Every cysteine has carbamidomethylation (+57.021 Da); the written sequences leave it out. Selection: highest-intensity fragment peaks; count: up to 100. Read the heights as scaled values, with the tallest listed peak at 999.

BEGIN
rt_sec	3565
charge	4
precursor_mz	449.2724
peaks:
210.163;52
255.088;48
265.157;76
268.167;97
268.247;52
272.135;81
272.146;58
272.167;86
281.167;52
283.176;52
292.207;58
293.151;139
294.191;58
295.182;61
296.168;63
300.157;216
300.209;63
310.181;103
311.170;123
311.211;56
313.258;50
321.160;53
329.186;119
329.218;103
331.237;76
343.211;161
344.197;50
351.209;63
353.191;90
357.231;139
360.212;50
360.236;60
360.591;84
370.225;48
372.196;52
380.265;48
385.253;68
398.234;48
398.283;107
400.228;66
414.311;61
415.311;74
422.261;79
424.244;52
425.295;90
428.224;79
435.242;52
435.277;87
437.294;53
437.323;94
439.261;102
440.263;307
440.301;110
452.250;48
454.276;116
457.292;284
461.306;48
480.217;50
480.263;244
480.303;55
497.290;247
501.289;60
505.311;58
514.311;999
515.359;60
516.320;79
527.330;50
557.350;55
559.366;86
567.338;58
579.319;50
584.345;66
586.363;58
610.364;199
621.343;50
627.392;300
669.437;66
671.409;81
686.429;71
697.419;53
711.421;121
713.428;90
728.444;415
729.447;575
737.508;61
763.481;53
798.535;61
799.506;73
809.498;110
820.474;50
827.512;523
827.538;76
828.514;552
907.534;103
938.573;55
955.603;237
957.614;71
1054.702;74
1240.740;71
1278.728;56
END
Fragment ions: 360.24 y3, 457.29 y4, 514.31 y5, 627.39 y6, 728.44 y7, 827.51 y8, 955.60 y9, 1240.74 y12, 584.35 b12^2+, 343.21 y3-NH3, 440.26 y4-NH3, 497.29 y5-NH3, 610.36 y6-NH3, 711.42 y7-NH3, 809.50 y8-H2O, 938.57 y9-NH3, 268.17 int LGP, 283.18 int GPK, 300.16 int LAD, 311.21 int KVT-H2O, 329.22 int KVT, 828.51 y8 M+1
ID: GVNVLADAVKVTLGPKGR
Estimated probability: 0.90
Modifications: none | Elemental formula: C79H140N24O23 | Calculated mass: 1793.0523 Da | Precursor error: +4.6 ppm | Intensity explained: 46% | Bond coverage: 8 of 17 | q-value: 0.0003 | Measured neutral mass: 1793.060 Da | Order not shown by the fragments: G1-A6, D7-V9, K16-R18

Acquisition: Digest: trypsin.